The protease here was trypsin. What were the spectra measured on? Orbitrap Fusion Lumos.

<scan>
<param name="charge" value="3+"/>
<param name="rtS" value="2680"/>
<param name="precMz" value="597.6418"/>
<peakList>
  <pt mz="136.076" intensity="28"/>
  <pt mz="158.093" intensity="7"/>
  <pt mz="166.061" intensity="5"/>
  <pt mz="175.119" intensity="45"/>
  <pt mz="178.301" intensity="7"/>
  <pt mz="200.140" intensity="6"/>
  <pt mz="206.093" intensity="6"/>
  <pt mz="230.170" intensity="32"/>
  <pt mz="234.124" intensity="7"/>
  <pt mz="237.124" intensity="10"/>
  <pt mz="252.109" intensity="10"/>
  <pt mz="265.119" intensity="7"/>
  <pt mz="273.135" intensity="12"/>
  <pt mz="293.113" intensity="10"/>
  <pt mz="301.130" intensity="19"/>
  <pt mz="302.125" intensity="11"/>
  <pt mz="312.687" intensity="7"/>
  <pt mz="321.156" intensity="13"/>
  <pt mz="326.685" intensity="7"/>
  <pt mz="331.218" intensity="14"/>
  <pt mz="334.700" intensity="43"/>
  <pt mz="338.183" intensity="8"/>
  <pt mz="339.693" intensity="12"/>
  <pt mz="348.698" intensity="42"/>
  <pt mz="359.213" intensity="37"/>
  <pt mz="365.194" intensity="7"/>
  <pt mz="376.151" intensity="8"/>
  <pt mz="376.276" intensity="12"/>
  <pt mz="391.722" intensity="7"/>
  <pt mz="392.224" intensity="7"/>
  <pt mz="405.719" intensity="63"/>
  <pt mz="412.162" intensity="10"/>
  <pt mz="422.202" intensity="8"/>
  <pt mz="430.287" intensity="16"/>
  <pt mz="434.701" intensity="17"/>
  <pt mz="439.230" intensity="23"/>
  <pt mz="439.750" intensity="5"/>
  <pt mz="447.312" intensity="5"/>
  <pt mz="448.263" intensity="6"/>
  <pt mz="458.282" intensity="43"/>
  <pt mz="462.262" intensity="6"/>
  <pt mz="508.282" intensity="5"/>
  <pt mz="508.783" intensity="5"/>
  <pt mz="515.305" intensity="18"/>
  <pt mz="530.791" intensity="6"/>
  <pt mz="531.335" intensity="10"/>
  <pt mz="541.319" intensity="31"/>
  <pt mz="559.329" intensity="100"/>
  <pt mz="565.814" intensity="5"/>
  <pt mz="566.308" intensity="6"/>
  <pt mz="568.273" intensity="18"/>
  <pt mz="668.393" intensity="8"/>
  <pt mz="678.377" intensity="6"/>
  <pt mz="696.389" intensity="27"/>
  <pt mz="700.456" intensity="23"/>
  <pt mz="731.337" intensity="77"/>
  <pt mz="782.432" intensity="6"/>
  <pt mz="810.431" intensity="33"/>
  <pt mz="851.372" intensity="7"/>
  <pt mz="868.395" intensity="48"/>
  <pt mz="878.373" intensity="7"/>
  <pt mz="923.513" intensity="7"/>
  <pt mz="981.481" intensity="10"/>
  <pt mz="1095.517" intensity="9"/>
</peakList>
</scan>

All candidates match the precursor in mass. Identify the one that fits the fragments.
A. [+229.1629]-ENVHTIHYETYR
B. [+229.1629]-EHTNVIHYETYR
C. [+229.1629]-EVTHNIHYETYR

Best fit: C

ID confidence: 99%
Assignments:
559.329: b3
731.337: y5
405.719: b5^2
868.395: y6
175.119: y1
458.282: b2
348.698: b4^2
359.213: b1
810.431: b5
230.170: intact tag
541.319: b3-18
136.076: immonium Y
696.389: b4
439.230: y3
301.130: internal-HY
568.273: y4
434.701: y6^2
430.287: a2
331.218: a1
321.156: y2-17
339.693: b4-18^2
273.135: internal-HY-28
252.109: internal-HN
531.335: a3
293.113: internal-YE
981.481: y7
237.124: internal-TY-28
1095.517: y8
422.202: y3-17
338.183: y2
668.393: a4
851.372: y6-17
158.093: y1-17
365.194: internal-HNI
265.119: internal-TY
923.513: b6
530.791: b7^2
678.377: b4-18
462.262: b6^2
782.432: a5